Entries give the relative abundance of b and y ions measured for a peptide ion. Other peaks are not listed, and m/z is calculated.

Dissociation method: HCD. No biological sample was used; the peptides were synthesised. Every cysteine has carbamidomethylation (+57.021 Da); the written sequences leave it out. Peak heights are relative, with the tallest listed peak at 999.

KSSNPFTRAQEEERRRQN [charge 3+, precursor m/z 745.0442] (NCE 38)
    [133.061,457] <y1>
    [216.134,373] <b2>
    [303.166,289] <b3>
    [365.215,575] <y5++>
    [417.209,536] <b4>
    [417.220,536] <y3>
    [429.736,590] <y6++>
    [494.258,279] <y7++>
    [658.327,999] <y10++>
    [688.334,257] <b12++>
    [830.906,428] <b14++>
    [987.508,298] <y7>
    [1375.660,211] <b12>

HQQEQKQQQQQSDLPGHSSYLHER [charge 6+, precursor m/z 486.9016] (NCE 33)
    [175.119,109] <y1>
    [197.595,14] <b3++>
    [221.114,75] <y3++>
    [262.117,22] <b4++>
    [266.125,212] <b2>
    [277.656,26] <y4++>
    [304.162,105] <y2>
    [326.146,16] <b5++>
    [343.502,79] <y8+++>
    [345.837,23] <b8+++>
    [362.509,33] <y9+++>
    [388.523,13] <b9+++>
    [390.193,15] <b6++>
    [394.183,174] <b3>
    [394.860,487] <y10+++>
    [402.704,47] <y6++>
    [431.209,19] <b10+++>
    [432.555,65] <y11+++>
    [441.220,267] <y3>
    [446.220,164] <y7++>
    [454.223,110] <b7++>
    [499.908,29] <y13+++>
    [514.749,323] <y8++>
    [518.252,184] <b8++>
    [523.226,163] <b4>
    [541.249,23] <b13+++>
    [543.260,207] <y9++>
    [554.305,131] <y4>
    [582.281,132] <b9++>
    [591.786,999] <y10++>
    [646.311,41] <b10++>
    [648.328,137] <y11++>
    [651.284,179] <b5>
    [705.842,39] <y12++>
    [717.368,83] <y5>
    [749.358,38] <y13++>
    [779.379,56] <b6>
    [804.400,183] <y6>
    [891.432,335] <y7>
    [1028.491,27] <y8>
    [1085.512,39] <y9>
    [1182.565,25] <y10>

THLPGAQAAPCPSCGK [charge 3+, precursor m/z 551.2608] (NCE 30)
    [147.113,63] <y1>
    [239.114,36] <b2>
    [289.158,96] <b6++>
    [352.198,128] <b3>
    [353.188,342] <b7++>
    [354.644,19] <y6++>
    [364.165,29] <y3>
    [388.706,331] <b8++>
    [403.170,441] <y7++>
    [424.225,21] <b9++>
    [438.689,56] <y8++>
    [506.272,88] <b5>
    [548.250,700] <y5>
    [577.309,196] <b6>
    [705.368,286] <b7>
    [708.280,133] <y6>
    [776.405,274] <b8>
    [805.333,999] <y7>
    [847.442,137] <b9>
    [876.370,107] <y8>
    [947.407,79] <y9>

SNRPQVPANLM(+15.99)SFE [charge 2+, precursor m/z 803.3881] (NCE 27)
    [148.060,96] <y1>
    [295.129,155] <y2>
    [358.183,123] <b3>
    [539.294,358] <b10++>
    [612.811,273] <b11++>
    [656.327,224] <b12++>
    [682.363,999] <b6>
    [729.862,96] <b13++>
    [850.453,194] <b8>
    [924.413,484] <y8>
    [964.496,199] <b9>
    [1077.580,345] <b10>
    [1224.615,230] <b11>
    [1311.647,150] <b12>

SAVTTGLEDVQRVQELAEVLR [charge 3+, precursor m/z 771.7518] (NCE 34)
    [159.076,999] <b2>
    [175.119,947] <y1>
    [258.145,724] <b3>
    [288.203,89] <y2>
    [294.179,166] <y5++>
    [359.193,297] <b4>
    [387.271,195] <y3>
    [587.351,79] <y5>
    [606.857,81] <y10++>
    [670.886,170] <y11++>
    [700.435,108] <y6>
    [720.420,414] <y12++>
    [777.934,281] <y13++>
    [829.478,190] <y7>
    [842.455,602] <y14++>
    [898.997,269] <y15++>
    [927.508,823] <y16++>
    [957.536,252] <y8>
    [978.031,553] <y17++>
    [1028.555,739] <y18++>
    [1056.605,128] <y9>

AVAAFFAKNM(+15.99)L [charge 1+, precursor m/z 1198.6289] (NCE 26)
    [242.150,70] <b3>
    [313.187,240] <b4>
    [393.180,122] <y3>
    [460.255,402] <b5>
    [521.275,999] <y4>
    [592.312,910] <y5>
    [607.324,697] <b6>
    [678.361,682] <b7>
    [739.381,580] <y6>
    [806.456,431] <b8>
    [886.449,320] <y7>
    [920.499,906] <b9>
    [957.486,249] <y8>
    [1028.523,217] <y9>
    [1067.534,550] <b10>

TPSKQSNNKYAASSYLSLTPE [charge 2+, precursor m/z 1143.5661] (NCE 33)
    [199.108,153] <b2>
    [245.113,999] <y2>
    [286.140,49] <b3>
    [346.161,220] <y3>
    [414.235,78] <b4>
    [542.293,86] <b5>
    [574.788,21] <b10++>
    [629.325,42] <b6>
    [645.826,55] <b12++>
    [689.341,69] <b13++>
    [732.857,57] <b14++>
    [743.368,55] <b7>
    [814.389,112] <b15++>
    [829.407,24] <y15++>
    [857.411,82] <b8>
    [870.931,83] <b16++>
    [914.447,131] <b17++>
    [970.989,72] <b18++>
    [985.506,75] <b9>
    [1021.513,67] <b19++>
    [1148.569,71] <b10>
    [1219.607,87] <b11>
    [1290.644,88] <b12>
    [1377.676,52] <b13>

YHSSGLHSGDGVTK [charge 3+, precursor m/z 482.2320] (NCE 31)
    [147.113,374] <y1>
    [248.160,314] <y2>
    [301.130,893] <b2>
    [388.162,55] <b3>
    [391.683,175] <b7++>
    [400.698,269] <y8++>
    [404.250,110] <y4>
    [435.199,86] <b8++>
    [485.751,90] <y10++>
    [521.223,70] <b10++>
    [529.267,120] <y11++>
    [532.215,60] <b5>
    [549.734,160] <b11++>
    [572.783,999] <y12++>
    [576.299,170] <y6>
    [599.268,99] <b12++>
    [641.313,134] <y13++>
    [645.299,238] <b6>
    [649.792,66] <b13++>
    [663.331,549] <y7>
    [782.358,68] <b7>
    [800.390,116] <y8>

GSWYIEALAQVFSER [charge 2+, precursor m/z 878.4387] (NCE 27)
    [175.119,140] <y1>
    [331.140,100] <b3>
    [391.194,243] <y3>
    [494.203,138] <b4>
    [538.262,134] <y4>
    [607.287,104] <b5>
    [637.330,326] <y5>
    [765.389,441] <y6>
    [807.367,105] <b7>
    [836.426,785] <y7>
    [949.510,501] <y8>
    [1020.547,591] <y9>
    [1149.590,999] <y10>
    [1262.674,504] <y11>
    [1425.737,110] <y12>

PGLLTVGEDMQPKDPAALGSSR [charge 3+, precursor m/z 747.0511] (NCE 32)
    [155.081,717] <b2>
    [175.119,115] <y1>
    [262.151,18] <y2>
    [268.166,982] <b3>
    [349.183,18] <y3>
    [379.711,30] <y8++>
    [381.250,204] <b4>
    [406.204,133] <y4>
    [482.297,95] <b5>
    [501.272,21] <y10++>
    [519.289,73] <y5>
    [549.799,191] <y11++>
    [581.366,43] <b6>
    [590.326,66] <y6>
    [661.363,41] <y7>
    [679.348,120] <y13++>
    [736.862,72] <y14++>
    [741.369,98] <b14++>
    [758.416,999] <y8>
    [767.430,26] <b8>
    [801.383,69] <y15++>
    [829.894,387] <y16++>
    [873.442,246] <y9>
    [879.428,243] <y17++>
    [882.457,85] <b9>
    [929.952,361] <y18++>
    [986.494,165] <y19++>
    [1001.537,38] <y10>
    [1043.036,70] <y20++>
    [1071.547,80] <y21++>
    [1098.590,546] <y11>
    [1141.556,30] <b11>
    [1226.649,31] <y12>
    [1658.780,24] <y16>

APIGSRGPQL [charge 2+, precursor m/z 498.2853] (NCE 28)
    [132.102,27] <y1>
    [169.097,338] <b2>
    [260.160,4] <y2>
    [282.181,67] <b3>
    [320.182,3] <b7++>
    [339.203,33] <b4>
    [357.213,12] <y3>
    [357.698,4] <y7++>
    [368.709,12] <b8++>
    [414.235,76] <y4>
    [414.240,76] <y8++>
    [426.235,5] <b5>
    [432.738,124] <b9++>
    [462.767,940] <y9++>
    [570.336,21] <y5>
    [582.336,17] <b6>
    [639.357,19] <b7>
    [657.368,96] <y6>
    [714.389,999] <y7>
    [736.410,10] <b8>
    [827.473,609] <y8>
    [864.469,31] <b9>
    [924.526,60] <y9>

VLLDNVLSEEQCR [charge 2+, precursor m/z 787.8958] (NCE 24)
    [175.119,89] <y1>
    [213.160,309] <b2>
    [326.244,61] <b3>
    [335.150,64] <y2>
    [441.271,102] <b4>
    [463.208,73] <y3>
    [555.314,113] <b5>
    [567.764,24] <y9++>
    [592.251,180] <y4>
    [654.382,275] <b6>
    [681.820,140] <y11++>
    [721.293,174] <y5>
    [738.362,31] <y12++>
    [767.466,64] <b7>
    [808.325,735] <y6>
    [921.409,999] <y7>
    [983.541,17] <b9>
    [1020.478,152] <y8>
    [1112.583,20] <b10>
    [1134.521,175] <y9>
    [1240.642,15] <b11>
    [1249.548,276] <y10>
    [1362.632,203] <y11>
    [1400.673,19] <b12>

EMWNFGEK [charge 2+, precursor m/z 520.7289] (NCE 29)
    [147.113,263] <y1>
    [261.090,95] <b2>
    [276.155,87] <y2>
    [333.177,492] <y3>
    [390.687,95] <y6++>
    [456.208,49] <y7++>
    [480.245,631] <y4>
    [594.288,999] <y5>
    [911.408,64] <y7>

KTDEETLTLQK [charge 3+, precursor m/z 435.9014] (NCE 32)
    [147.113,285] <y1>
    [173.092,15] <b3++>
    [230.150,50] <b2>
    [245.155,45] <y4++>
    [275.171,344] <y2>
    [301.697,16] <y5++>
    [345.177,121] <b3>
    [352.659,21] <b6++>
    [388.255,318] <y3>
    [474.219,223] <b4>
    [489.303,999] <y4>
    [602.387,286] <y5>
    [603.262,313] <b5>
    [703.435,117] <y6>
    [704.310,307] <b6>
    [817.394,58] <b7>